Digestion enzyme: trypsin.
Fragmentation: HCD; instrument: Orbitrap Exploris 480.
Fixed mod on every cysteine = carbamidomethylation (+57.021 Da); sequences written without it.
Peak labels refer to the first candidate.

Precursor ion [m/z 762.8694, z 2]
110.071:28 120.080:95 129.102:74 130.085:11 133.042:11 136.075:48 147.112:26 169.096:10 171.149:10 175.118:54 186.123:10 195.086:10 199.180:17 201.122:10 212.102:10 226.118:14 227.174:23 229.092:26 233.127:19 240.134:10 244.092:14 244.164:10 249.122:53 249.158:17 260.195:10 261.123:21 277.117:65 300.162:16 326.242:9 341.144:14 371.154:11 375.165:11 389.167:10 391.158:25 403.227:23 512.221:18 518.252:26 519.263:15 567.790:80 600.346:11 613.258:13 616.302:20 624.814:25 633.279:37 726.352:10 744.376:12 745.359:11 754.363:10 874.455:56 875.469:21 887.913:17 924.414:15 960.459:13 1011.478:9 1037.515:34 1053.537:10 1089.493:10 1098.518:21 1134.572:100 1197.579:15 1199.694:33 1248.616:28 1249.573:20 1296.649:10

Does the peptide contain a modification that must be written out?
Nope.

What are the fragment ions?
y1+ +R (175.118); y3+ +VE (403.227); y4+ +D (518.252); y5+ +D (633.279); y7+ +LK (874.455); y8+ +Y (1037.515); y8++ (519.263); y9+ +P (1134.572); y9++ (567.790); y10+ +N (1248.616); y10++ (624.814); b2+ +FE (277.117); b3+ +N (391.158); y10-NH3++ (616.302); a2+ (249.122); parent-NH3++ (754.363); int NP (212.102); int PY-CO (233.127); int EN (244.092); int PY (261.123); int ENP (341.144); int NPY (375.165); imm. F (120.080); imm. Y (136.075)

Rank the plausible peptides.
1. FENPYLKDDVER, probability 99%